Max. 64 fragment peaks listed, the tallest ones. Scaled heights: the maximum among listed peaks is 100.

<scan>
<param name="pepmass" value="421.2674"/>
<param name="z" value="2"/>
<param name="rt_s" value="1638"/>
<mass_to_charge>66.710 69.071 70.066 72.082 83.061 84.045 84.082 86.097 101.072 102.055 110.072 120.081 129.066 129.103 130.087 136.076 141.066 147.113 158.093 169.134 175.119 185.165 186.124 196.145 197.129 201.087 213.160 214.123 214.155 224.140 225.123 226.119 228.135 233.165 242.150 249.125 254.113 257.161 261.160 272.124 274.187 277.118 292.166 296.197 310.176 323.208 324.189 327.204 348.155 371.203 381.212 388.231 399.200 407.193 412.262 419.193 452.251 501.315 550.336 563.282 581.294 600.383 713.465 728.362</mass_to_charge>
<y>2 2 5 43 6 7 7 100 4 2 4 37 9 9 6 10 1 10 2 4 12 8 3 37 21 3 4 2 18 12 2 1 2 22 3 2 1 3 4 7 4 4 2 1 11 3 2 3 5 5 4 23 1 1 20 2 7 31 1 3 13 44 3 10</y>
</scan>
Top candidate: QIVINVR
Confidence: firm
Close rivals: none found
Modified residues: none
Formula: C37H68N12O10
Calculated monoisotopic mass: 840.5181 Da
Precursor mass error: +2.5 ppm
Order not fixed by the main ion series: none
Matched peaks: immonium V at 72.08, immonium Q-NH3 at 84.05, immonium L/I at 86.10, a1 at 101.07, y1-NH3 at 158.09, y1 at 175.12, internal IV-CO at 185.17, internal IV at 213.16, a2 at 214.16, b2-H2O at 224.14, b2-NH3 at 225.12, internal IN at 228.14, b2 at 242.15, y2-NH3 at 257.16, y2 at 274.19, b3-H2O at 323.21, b3-NH3 at 324.19, internal VIN at 327.20, y3-NH3 at 371.20, y3 at 388.23, precursor-H2O++ at 412.26, y4 at 501.32, b5-H2O at 550.34, y5 at 600.38, y6 at 713.47
Looks chimeric with: LFEAAYK/2 at m/z 421.23, with y1 at 147.11, b2 at 261.16, y2 at 310.18, y3 at 381.21, y4 at 452.25, y5 at 581.29, y6 at 728.36

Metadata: Protease: trypsin. Fragmented by HCD.